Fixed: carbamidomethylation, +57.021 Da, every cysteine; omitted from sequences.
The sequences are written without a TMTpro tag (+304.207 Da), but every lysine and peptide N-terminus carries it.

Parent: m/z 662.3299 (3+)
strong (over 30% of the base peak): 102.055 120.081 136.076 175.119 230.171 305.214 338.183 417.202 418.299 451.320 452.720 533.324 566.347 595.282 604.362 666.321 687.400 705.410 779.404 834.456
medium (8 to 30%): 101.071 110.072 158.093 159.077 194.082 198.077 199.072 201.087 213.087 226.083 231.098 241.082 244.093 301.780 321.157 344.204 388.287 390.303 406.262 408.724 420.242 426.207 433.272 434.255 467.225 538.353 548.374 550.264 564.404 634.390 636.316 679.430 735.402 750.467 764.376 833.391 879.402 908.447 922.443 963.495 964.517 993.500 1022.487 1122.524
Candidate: IDATEENELAQEYR [confident]
Precursor mass error: -1.6 ppm; Intensity explained: 53%; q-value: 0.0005
Explained peaks:
y1	175.12
y2	338.18
y3	467.23
y4	595.28
y5	666.32
y6	779.40
y7	908.45
y8	1022.49
b1	418.30
b2	533.32
b3	604.36
b4	705.41
b5	834.46
b6	963.50
y1-NH3	158.09
y2-NH3	321.16
b4-H2O	687.40
a1	390.30
internal-TE-H2O	213.09
internal-EN-H2O	226.08
internal-TE	231.10
internal-EN	244.09
immonium Q	101.07
immonium E	102.06
immonium Y	136.08
whole tag	305.21

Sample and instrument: The specimen is from Arabidopsis thaliana. Proteins were proteolysed with trypsin. Instrument and fragmentation method: Q Exactive HF, HCD.